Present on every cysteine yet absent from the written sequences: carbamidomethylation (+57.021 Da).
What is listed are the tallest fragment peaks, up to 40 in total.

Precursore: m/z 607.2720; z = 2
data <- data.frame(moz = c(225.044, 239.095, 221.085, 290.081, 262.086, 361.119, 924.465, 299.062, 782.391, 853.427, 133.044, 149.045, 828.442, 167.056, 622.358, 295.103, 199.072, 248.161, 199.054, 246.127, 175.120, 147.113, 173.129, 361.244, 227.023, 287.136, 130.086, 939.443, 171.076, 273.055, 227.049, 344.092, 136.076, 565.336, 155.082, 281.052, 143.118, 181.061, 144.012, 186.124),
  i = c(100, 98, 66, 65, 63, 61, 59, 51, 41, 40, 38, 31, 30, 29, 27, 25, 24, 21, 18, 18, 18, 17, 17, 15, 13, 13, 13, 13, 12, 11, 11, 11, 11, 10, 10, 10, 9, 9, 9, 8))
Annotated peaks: 290.08 b2 | 262.09 a2 | 361.12 b3 | 924.47 y9 | 782.39 y7 | 853.43 y8 | 133.04 a1 | 622.36 y6 | 248.16 y2 | 147.11 y1 | 361.24 y3 | 130.09 y1-NH3 | 565.34 y5
Possible peptides:
1. CEAACGGFLTK, probability 99%
Molecular formula: C50H80N14O17S2 | Monoisotopic mass: 1212.5267 Da | Explained intensity: 41% | Cleavages seen: 8 of 10 | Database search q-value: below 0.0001 | From protein: Bone morphogenetic protein 1 (Bmp1, P98063) | Residues: 592-602 | Protein's organism: Mus musculus | Neutral mass: 1212.529 Da | Order not shown by the fragments: C1-E2, G7-F8

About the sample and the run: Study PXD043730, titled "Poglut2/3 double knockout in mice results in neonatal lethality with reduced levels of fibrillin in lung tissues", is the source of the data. The analysed material came from Mus musculus. The peptides come from proteins digested with trypsin. Note that the data were acquired on Q Exactive with HCD fragmentation.